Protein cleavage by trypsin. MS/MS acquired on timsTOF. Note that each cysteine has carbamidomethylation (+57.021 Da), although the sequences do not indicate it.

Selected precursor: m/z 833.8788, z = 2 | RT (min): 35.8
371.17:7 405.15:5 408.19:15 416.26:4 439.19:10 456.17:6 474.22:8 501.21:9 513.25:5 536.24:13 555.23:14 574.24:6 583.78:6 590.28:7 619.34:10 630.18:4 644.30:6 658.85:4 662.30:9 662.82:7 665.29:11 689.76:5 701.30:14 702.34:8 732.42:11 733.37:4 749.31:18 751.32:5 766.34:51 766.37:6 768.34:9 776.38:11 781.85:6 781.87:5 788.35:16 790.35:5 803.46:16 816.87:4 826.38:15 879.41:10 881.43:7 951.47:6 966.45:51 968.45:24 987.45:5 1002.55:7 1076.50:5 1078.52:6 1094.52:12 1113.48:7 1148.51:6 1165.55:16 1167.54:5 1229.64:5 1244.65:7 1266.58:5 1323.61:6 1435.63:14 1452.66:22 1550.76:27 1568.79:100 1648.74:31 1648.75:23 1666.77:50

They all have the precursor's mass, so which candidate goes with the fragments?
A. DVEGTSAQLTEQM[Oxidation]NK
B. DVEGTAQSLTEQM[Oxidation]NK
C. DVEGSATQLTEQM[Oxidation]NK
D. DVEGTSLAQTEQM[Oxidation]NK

It's B: DVEGTAQSLTEQM[Oxidation]NK.

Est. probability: 0.99
Explained peaks: 766.34 [y6] | 966.45 [y8] | 1452.66 [y13] | 749.31 [y6-NH3] | 788.35 [b8] | 1165.55 [y10] | 408.19 [y3] | 701.30 [b7] | 555.23 [b6-H2O] | 1435.63 [y13-NH3] | 536.24 [y4] | 1094.52 [y9] | 776.38 [y14^2] | 665.29 [y5] | 879.41 [y7] | 662.30 [y12^2] | 702.34 [y6-CH4SO] | 1113.48 [b11-H2O] | 1323.61 [y12] | 1148.51 [y10-NH3] | 1076.50 [y9-H2O] | 1266.58 [y11]